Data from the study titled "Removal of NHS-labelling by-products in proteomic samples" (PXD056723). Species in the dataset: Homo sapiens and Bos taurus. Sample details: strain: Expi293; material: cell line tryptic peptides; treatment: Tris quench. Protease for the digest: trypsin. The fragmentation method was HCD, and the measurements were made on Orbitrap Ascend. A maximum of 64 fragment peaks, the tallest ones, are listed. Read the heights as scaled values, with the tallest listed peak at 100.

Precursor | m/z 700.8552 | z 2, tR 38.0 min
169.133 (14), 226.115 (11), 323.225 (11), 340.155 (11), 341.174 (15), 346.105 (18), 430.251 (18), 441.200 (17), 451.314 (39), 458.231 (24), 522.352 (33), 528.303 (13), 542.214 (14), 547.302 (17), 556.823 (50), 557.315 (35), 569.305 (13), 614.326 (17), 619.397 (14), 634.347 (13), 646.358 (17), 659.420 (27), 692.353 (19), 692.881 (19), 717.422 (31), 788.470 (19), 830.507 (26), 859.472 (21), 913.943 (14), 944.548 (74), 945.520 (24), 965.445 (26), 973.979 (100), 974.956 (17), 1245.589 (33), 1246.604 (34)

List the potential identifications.
(+42.01)-MDGPVAEHAK(+304.21) - 0.99

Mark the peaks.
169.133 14 unassigned
226.115 11 unassigned
323.225 11 unassigned
340.155 11 unassigned
341.174 15 unassigned
346.105 18 b3
430.251 18 y5^2
441.200 17 unassigned
451.314 39 y1
458.231 24 unassigned
522.352 33 y2
528.303 13 y7^2
542.214 14 unassigned
547.302 17 unassigned
556.823 50 y8^2
557.315 35 unassigned
569.305 13 unassigned
614.326 17 y9^2
619.397 14 unassigned
634.347 13 unassigned
646.358 17 unassigned
659.420 27 y3
692.353 19 prec-17^2
692.881 19 unassigned
717.422 31 unassigned
788.470 19 y4
830.507 26 unassigned
859.472 21 unassigned
913.943 14 unassigned
944.548 74 unassigned
945.520 24 unassigned
965.445 26 unassigned
973.979 100 unassigned
974.956 17 unassigned
1245.589 33 unassigned
1246.604 34 unassigned

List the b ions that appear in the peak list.
b3.

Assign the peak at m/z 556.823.
m/z 556.823 represents y8^2, namely the last 8 residues (GPVAEHAK), charge 2+.